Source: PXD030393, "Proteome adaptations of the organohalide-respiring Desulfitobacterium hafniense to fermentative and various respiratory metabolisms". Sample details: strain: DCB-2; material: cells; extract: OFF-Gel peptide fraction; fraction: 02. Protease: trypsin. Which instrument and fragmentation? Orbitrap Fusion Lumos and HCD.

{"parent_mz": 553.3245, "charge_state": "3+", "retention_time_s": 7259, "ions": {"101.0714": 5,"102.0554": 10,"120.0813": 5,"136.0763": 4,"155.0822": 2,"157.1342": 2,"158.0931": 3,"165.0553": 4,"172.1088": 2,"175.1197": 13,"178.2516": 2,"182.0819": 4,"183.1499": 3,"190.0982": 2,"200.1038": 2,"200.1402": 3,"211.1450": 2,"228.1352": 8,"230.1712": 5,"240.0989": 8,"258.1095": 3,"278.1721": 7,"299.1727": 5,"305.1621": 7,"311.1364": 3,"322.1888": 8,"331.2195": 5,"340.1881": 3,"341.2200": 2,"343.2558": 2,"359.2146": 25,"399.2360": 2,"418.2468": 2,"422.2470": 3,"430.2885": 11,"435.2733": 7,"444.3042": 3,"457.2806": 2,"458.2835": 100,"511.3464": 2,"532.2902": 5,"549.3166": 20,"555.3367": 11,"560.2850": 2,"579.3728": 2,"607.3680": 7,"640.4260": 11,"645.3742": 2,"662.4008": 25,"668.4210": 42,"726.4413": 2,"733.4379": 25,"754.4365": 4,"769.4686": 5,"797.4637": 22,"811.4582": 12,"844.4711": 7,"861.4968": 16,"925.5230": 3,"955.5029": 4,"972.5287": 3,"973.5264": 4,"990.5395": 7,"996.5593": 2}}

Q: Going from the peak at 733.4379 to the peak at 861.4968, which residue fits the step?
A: Gap of 128.0589 observed, consistent with residue mass 128.0586 for glutamine (Q).

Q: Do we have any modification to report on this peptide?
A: Yes. Mods: a TMT 6/10/11-plex tag on the N-terminus.

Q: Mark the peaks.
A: 175.12 [y1+], 322.19 [y2+], 435.27 [y3+], 549.32 [y4+], 662.40 [y5+], 733.44 [y6+], 861.50 [y7+], 990.54 [y8+], 359.21 [b1+], 458.28 [b2+], 555.34 [b3+], 668.42 [b4+], 797.46 [b5+], 925.52 [b6+], 996.56 [b7+], 158.09 [y1-NH3+], 305.16 [y2-NH3+], 418.25 [y3-NH3+], 532.29 [y4-NH3+], 645.37 [y5-NH3+], 844.47 [y7-NH3+], 972.53 [y8-H2O+], 331.22 [a1+], 430.29 [a2+], 640.43 [a4+], 769.47 [a5+], 172.11 [internal QA-CO], 183.15 [internal PL-CO], 200.10 [internal QA], 200.14 [internal LN-CO], 211.15 [internal PL], 228.14 [internal LN], 240.10 [internal EQ-H2O], 258.11 [internal EQ], 299.17 [internal ALN], 340.19 [internal PLE], 341.22 [internal LNL], 101.07 [Q immonium], 102.06 [E immonium], 120.08 [F immonium], 230.17 [tag ion]

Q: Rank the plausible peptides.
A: (tmt)-EVPLEQALNLFR
Estimated confidence: very strong, 99%

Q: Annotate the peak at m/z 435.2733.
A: m/z 435.2733 corresponds to y3+, i.e. the last 3 residues (LFR), charge 1+.

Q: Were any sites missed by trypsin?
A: Zero.